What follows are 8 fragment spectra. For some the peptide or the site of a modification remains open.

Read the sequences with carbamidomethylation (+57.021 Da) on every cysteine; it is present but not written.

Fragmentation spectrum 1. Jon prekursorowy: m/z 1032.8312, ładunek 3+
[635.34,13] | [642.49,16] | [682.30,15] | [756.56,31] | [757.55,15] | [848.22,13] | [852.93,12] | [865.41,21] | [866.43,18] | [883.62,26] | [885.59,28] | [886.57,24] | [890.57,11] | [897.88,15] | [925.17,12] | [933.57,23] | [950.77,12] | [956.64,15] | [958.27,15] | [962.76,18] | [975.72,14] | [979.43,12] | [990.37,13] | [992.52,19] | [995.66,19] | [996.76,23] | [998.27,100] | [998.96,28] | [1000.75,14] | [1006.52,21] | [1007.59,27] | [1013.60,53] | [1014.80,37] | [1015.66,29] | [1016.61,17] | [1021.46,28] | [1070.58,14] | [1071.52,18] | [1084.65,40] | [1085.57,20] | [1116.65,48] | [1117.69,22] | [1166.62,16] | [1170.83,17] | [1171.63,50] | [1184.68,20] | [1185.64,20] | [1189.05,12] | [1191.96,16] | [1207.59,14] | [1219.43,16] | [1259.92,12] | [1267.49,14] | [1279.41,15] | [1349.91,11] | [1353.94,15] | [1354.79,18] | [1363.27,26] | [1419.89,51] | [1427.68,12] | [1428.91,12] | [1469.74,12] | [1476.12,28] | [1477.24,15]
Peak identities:
- 642.49: y6
- 756.56: y7 +N
- 885.59: y8 +E
- 1013.60: y9 +Q
- 1084.65: y10 +A
- 1427.68: y13 +EDV
- 1116.65: y22++
- 635.34: b6
- 865.41: b8 +MV
- 1469.74: b15
- 1207.59: b12-NH3
- 998.27: b20-H2O++
- 757.55: y7 isotope
- 1014.80: y9 isotope
- 1085.57: y10 isotope
Top hit: SFM[Oxidation]GPVMVGSSQGGMSIEDVAQENPTAILK - 60%; else SFMGPVM[Oxidation]VGSSQGGMSIEDVAQENPTAILK - 25%
Too few site-determining ions to place the modification firmly.
Observed mass: 3095.472 Da

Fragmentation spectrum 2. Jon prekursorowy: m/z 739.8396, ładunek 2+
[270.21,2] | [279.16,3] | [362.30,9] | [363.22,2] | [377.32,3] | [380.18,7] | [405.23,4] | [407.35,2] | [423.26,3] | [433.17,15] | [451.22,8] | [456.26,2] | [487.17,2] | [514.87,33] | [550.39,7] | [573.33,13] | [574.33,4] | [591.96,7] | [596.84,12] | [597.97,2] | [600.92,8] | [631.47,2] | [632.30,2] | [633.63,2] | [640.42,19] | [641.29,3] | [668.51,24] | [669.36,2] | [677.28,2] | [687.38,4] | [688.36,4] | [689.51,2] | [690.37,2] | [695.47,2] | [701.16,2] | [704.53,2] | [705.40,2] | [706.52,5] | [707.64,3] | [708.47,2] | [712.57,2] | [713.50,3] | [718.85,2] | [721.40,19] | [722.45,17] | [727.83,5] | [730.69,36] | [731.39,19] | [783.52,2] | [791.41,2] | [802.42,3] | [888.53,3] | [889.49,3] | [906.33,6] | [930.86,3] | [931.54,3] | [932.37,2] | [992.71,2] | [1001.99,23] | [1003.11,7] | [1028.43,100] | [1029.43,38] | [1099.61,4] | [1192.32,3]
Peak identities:
- 377.32: y3 +TTR
- 573.33: y5 +PV
- 802.42: y7 +ND
- 931.54: y8 +E
- 1028.43: y9 +P
- 514.87: y9++
- 1099.61: y10 +A
- 550.39: y10++
- 600.92: y11++ +T
- 279.16: b2 +YD
- 380.18: b3 +T
- 451.22: b4 +A
- 677.28: b6 +PE
- 791.41: b7 +N
- 906.33: b8 +D
- 433.17: b4-H2O
- 423.26: a4
- 730.69: parent-H2O++
- 574.33: y5 isotope
- 1029.43: y9 isotope
Top hit: YDTAPENDPVTTR - 99%
Mods: none; Observed mass: 1477.665 Da

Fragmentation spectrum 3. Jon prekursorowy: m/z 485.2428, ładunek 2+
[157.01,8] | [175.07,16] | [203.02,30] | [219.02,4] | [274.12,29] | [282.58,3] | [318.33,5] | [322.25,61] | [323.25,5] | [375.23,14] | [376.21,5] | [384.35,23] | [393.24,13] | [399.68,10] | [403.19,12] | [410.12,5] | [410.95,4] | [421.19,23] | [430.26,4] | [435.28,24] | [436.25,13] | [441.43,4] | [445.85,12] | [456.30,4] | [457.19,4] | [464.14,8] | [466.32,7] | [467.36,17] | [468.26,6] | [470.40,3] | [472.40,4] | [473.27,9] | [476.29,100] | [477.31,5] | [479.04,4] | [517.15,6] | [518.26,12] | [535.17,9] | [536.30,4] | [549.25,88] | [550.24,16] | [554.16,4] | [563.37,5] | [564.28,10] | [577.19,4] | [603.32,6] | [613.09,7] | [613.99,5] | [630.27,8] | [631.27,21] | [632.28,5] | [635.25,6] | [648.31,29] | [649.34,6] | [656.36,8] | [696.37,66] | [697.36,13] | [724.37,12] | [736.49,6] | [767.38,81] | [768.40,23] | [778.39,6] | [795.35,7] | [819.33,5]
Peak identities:
- 322.25: y2 +FR
- 435.28: y3 +I
- 549.25: y4 +N
- 696.37: y5 +F
- 767.38: y6 +A
- 384.35: y6++
- 203.02: b2 +SD
- 274.12: b3 +A
- 421.19: b4 +F
- 535.17: b5 +N
- 648.31: b6 +I
- 795.35: b7 +F
- 157.01: y1-H2O
- 403.19: b4-H2O
- 517.15: b5-H2O
- 518.26: b5-NH3
- 630.27: b6-H2O
- 631.27: b6-NH3
- 778.39: b7-NH3
- 175.07: y1 or a2
- 476.29: parent-H2O++
- 536.30: b5 isotope
- 550.24: y4 isotope
- 632.28: b6-NH3 isotope
- 649.34: b6 isotope
- 697.36: y5 isotope
- 768.40: y6 isotope
Top hit: SDAFNIFR - 99%
Mods: none; Observed mass: 968.471 Da

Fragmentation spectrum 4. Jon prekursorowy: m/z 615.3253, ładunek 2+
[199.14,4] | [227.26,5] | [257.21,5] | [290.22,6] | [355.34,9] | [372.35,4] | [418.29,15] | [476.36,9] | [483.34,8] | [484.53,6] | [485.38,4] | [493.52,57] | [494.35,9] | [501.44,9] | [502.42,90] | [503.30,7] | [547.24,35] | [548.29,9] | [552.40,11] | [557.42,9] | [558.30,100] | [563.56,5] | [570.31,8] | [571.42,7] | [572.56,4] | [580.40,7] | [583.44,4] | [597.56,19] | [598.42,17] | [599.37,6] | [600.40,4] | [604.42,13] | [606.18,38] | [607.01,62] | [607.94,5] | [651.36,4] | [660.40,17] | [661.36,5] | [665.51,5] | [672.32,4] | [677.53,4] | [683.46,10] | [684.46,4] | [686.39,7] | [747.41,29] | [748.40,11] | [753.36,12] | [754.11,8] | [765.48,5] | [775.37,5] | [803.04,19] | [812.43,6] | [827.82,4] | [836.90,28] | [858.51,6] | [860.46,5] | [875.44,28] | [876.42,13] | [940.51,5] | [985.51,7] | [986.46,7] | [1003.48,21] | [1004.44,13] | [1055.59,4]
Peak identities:
- 290.22: y2 +DR
- 418.29: y3 +Q
- 547.24: y4 +E
- 660.40: y5 +L
- 747.41: y6 +S
- 875.44: y7 +Q
- 1003.48: y8 +Q
- 502.42: y8++
- 227.26: b2 +LI
- 355.34: b3 +Q
- 483.34: b4 +Q
- 570.31: b5 +S
- 683.46: b6 +L
- 812.43: b7 +E
- 940.51: b8 +Q
- 1055.59: b9 +D
- 858.51: y7-NH3
- 985.51: y8-H2O
- 493.52: y8-H2O++
- 552.40: b5-H2O
- 665.51: b6-H2O
- 199.14: a2
- 606.18: parent-H2O++
- 548.29: y4 isotope
- 661.36: y5 isotope
- 684.46: b6 isotope
- 748.40: y6 isotope
- 876.42: y7 isotope
- 1004.44: y8 isotope
Top hit: LIQQSLEQDR - 99%
Mods: none; Observed mass: 1228.636 Da

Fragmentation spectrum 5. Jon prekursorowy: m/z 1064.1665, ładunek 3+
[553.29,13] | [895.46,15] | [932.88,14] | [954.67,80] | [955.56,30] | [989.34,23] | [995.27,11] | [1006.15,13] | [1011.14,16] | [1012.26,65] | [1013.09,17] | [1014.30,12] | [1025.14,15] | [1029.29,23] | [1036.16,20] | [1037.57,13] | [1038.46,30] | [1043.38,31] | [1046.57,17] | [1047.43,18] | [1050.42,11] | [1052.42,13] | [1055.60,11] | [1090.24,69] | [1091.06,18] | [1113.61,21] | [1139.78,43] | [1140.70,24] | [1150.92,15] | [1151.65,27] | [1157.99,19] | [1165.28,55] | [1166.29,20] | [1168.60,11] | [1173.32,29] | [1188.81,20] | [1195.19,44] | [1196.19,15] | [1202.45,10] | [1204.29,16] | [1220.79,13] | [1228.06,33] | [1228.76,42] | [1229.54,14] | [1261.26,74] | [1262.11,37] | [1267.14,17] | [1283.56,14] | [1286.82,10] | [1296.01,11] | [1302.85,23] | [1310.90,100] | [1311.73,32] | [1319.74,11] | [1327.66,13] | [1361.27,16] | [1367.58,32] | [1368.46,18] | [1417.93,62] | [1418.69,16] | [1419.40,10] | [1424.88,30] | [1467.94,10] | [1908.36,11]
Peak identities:
- 954.67: y16++
- 1012.26: y17++ +D
- 1090.24: y19++ +GV
- 1139.78: y20++ +V
- 1204.29: y21++ +E
- 1261.26: y22++ +N
- 1310.90: y23++ +V
- 1367.58: y24++ +I
- 1417.93: y25++ +T
- 1168.60: b12
- 1283.56: b13 +D
- 1195.19: y21-H2O++
- 553.29: b6-H2O
- 895.46: b9-H2O
- 1151.65: b12-NH3
- 1188.81: b23-H2O++
- 1052.42: y18-H2O++ or b11-NH3
Top hit: EAGVTIVNEVGVDPGIDHMLAM[Oxidation]ECFDEVK - 70%; else EAGVTIVNEVGVDPGIDHM[Oxidation]LAMECFDEVK - 20%
Too few site-determining ions to place the modification firmly.
Observed mass: 3189.478 Da

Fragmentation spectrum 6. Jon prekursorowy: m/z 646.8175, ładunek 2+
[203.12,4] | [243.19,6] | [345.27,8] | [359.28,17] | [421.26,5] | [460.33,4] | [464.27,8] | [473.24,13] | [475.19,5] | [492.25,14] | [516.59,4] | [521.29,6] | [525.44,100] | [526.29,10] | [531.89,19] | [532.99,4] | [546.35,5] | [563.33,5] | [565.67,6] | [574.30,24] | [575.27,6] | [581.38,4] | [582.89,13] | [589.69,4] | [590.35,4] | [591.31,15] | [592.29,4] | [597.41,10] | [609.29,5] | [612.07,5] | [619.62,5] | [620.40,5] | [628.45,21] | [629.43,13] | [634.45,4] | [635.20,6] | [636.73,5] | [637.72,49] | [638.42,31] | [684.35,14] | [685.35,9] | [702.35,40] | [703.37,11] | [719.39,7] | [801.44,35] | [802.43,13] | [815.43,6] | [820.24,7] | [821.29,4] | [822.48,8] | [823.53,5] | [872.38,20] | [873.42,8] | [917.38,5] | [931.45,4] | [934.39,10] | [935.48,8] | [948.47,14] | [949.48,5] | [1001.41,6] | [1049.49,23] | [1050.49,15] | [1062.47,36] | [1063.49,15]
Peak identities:
- 359.28: y3 +PDK
- 473.24: y4 +N
- 574.30: y5 +T
- 702.35: y6 +Q
- 801.44: y7 +V
- 948.47: y8 +F
- 1062.47: y9 +N
- 531.89: y9++
- 597.41: y10++ +M
- 345.27: b3 +VMN
- 492.25: b4 +F
- 591.31: b5 +V
- 719.39: b6 +Q
- 934.39: b8 +TN
- 684.35: y6-H2O
- 931.45: y8-NH3
- 475.19: b4-NH3
- 917.38: b8-NH3
- 203.12: a2
- 464.27: a4
- 563.33: a5
- 637.72: parent-H2O++
- 575.27: y5 isotope
- 592.29: b5 isotope
- 703.37: y6 isotope
- 949.48: y8 isotope
- 1063.49: y9 isotope
Top hit: VMNFVQTNPDK - 99%
Mods: none; Protein's organism: Magallana gigas; Observed mass: 1291.620 Da

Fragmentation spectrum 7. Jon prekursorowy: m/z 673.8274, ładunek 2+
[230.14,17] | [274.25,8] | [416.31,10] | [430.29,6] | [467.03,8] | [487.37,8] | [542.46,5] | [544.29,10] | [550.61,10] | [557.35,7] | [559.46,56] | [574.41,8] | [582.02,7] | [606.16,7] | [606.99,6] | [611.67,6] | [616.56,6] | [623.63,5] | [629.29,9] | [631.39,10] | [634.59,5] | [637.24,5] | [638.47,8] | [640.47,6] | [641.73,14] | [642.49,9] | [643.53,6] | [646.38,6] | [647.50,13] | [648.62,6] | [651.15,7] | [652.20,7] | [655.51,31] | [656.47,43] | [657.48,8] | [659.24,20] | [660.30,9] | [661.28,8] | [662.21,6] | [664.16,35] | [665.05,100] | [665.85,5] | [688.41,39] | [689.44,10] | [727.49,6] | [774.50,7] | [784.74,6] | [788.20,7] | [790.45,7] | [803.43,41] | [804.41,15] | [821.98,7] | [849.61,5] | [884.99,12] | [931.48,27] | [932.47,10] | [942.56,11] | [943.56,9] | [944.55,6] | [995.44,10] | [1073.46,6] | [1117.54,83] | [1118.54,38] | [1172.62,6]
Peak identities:
- 274.25: y2 +VR
- 487.37: y4 +NV
- 574.41: y5 +S
- 631.39: y6 +G
- 688.41: y7 +G
- 803.43: y8 +D
- 931.48: y9 +Q
- 1117.54: y10 +W
- 559.46: y10++
- 230.14: b2 +TQ
- 416.31: b3 +W
- 544.29: b4 +Q
- 659.24: b5 +D
- 1073.46: b10
- 1172.62: b11 +V
- 557.35: y5-NH3
- 665.05: parent-H2O++
- 660.30: b5 isotope
- 689.44: y7 isotope
- 804.41: y8 isotope
- 932.47: y9 isotope
- 1118.54: y10 isotope
Top hit: TQWQDGGSNVVR - 99%
Mods: none; Observed mass: 1345.640 Da

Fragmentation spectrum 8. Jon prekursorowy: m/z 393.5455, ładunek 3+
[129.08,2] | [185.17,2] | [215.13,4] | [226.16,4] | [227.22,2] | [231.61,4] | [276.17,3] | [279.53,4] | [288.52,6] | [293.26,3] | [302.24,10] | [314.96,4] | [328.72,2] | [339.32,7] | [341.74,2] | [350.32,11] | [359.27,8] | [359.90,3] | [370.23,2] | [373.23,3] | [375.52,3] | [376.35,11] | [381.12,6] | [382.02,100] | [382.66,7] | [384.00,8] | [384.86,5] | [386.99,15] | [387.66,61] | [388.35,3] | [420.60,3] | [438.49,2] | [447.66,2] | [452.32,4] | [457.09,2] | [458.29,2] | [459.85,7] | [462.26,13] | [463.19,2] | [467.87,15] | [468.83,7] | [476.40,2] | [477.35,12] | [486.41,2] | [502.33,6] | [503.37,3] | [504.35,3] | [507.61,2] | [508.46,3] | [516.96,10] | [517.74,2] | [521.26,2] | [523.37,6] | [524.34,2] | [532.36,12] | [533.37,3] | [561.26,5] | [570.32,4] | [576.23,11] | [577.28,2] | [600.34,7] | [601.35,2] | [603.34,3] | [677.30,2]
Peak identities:
- 276.17: y2 +EK
- 462.26: y3 +W
- 576.23: y4 +N
- 677.30: y5 +T
- 477.35: y7++ +IY
- 226.16: b2 +KP
- 502.33: b4 +IY
- 603.34: b5 +T
- 302.24: b5++
- 350.32: b6-H2O++
- 516.96: b8++ or y8-H2O++
- 387.66: parent-H2O+++
- 463.19: y3 isotope
- 577.28: y4 isotope
Top hit: KPIYTNWEK - 99%
Mods: none; Observed mass: 1177.615 Da

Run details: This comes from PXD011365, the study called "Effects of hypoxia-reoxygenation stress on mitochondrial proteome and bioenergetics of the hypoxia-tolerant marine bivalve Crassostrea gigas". Sampled organism(s): Magallana gigas. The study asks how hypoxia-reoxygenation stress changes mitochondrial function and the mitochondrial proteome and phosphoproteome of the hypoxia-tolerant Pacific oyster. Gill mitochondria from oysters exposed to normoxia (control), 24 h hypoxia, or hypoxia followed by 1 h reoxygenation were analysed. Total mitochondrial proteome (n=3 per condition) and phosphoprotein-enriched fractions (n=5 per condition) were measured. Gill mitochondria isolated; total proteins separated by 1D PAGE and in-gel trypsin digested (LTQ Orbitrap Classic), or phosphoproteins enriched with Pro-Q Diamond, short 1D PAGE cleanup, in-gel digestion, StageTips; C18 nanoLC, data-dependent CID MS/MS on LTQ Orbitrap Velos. Digestion was done with trypsin. Expect fragment mass errors of up to 0.5 m/z.